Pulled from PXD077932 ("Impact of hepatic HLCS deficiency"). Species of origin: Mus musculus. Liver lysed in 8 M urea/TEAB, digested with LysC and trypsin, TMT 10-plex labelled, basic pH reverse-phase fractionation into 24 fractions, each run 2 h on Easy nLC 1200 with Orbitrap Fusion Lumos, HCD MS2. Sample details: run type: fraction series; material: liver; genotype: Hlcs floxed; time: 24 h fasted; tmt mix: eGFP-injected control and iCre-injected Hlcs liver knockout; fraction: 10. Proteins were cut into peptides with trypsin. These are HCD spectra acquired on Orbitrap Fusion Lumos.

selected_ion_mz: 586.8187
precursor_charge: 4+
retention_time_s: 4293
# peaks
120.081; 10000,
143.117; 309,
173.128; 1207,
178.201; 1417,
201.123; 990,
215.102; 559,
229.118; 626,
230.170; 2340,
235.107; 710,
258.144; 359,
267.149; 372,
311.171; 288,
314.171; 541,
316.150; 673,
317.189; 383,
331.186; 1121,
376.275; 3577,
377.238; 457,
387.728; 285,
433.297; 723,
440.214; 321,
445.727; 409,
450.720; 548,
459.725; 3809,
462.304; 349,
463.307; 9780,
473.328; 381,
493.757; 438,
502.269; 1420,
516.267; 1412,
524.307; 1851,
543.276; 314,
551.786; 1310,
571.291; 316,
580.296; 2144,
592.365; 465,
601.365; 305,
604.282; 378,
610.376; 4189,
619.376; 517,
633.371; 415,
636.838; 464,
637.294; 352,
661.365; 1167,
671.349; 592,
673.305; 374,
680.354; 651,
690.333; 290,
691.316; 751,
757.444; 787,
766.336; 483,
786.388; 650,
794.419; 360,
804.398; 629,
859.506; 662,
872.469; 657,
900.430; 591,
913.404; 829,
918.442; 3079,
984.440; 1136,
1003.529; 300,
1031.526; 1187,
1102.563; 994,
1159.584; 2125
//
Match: LDHTHSLNIAGLSLDFFSK[TMT6plex]
P(correct): 99%
Runners-up: none close
Modified residues: a TMT 6/10/11-plex tag on K19; Elemental formula: C104[13C]4H167N26[15N]O31; Calculated monoisotopic mass: 2343.2426 Da; Precursor mass error: +1.3 ppm; Backbone bonds with an ion: 15 of 18; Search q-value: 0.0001; Source protein: Apolipoprotein B-100 (Apob, E9Q414); Residues: 1751-1769; Taxon: Mus musculus; Neutral mass: 2343.246 Da; Order not shown by the fragments: L1-D2, H3-H5
Fragment ions: imm F = 120.08; a2 = 201.12; b2 = 229.12; tag ion = 230.17; FS internal = 235.11; GLS internal = 258.14; SLD internal = 316.15; y1 = 376.28; b8-H2O++ = 450.72; b8++ = 459.73; y2 = 463.31; b9++ = 516.27; b10-NH3++ = 543.28; b10++ = 551.79; b11-H2O++ = 571.29; b11++ = 580.30; y3-H2O = 592.37; b5 = 604.28; y3 = 610.38; b12++ = 636.84; b13-H2O++ = 671.35; b6-H2O = 673.31; b13++ = 680.35; b6 = 691.32; y4 = 757.44; b7-H2O = 786.39; b7 = 804.40; y5 = 872.47; b8-H2O = 900.43; b8 = 918.44; a9 = 1003.53; b9 = 1031.53; b10 = 1102.56; b11 = 1159.58